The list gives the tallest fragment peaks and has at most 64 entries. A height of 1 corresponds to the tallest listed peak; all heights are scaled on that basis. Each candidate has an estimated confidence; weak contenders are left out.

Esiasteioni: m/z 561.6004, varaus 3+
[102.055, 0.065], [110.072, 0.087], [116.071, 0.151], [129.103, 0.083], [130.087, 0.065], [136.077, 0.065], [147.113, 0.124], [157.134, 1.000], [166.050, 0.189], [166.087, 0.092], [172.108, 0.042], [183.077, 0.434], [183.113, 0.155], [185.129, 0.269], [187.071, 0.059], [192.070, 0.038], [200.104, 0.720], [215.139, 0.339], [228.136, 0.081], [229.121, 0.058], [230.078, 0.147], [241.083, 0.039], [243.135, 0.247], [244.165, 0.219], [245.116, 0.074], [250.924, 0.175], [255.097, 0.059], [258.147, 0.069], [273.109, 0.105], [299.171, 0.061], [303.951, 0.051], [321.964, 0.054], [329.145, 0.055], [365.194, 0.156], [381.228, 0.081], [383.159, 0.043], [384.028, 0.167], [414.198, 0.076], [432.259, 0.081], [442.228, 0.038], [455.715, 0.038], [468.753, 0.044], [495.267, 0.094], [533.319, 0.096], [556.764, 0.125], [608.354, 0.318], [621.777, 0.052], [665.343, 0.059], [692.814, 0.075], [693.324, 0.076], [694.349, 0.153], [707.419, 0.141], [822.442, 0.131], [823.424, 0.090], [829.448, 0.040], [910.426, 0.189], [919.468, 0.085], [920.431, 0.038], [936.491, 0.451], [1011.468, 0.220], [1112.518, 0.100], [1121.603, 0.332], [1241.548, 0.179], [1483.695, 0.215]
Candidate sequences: {"AQVE(+14.02)ETTSEFDREK": "probable"}
Chemical formula: C70H111N19O29
Monoisotopic mass: 1681.7795 Da
Precursor mass error: -0.1 ppm
Matched intensity: 33%
Backbone bonds with an ion: 9 of 13
From protein: Chaperonin GroEL (groEL, P28598)
Protein's organism: Bacillus subtilis
Precursor neutral mass: 1681.779 Da
Peak identities:
102.055: imm. E
129.103: y1-H2O
130.087: y1-NH3
147.113: y1
172.108: a2
183.077: b2-NH3
200.104: b2
258.147: y2-H2O
299.171: b3
432.259: y3
442.228: b4
455.715: y7++
556.764: y9++
692.814: y11++
694.349: y5
910.426: y7
1011.468: y8
1112.518: y9
1241.548: y10
1483.695: y12

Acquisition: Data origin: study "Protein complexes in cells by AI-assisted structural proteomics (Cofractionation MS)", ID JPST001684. Origin (species): Bacillus subtilis subsp. subtilis str. 168. Conditions of this sample: strain: 168. Enzyme used for proteolysis: trypsin. Measurements were performed with Q Exactive as the instrument.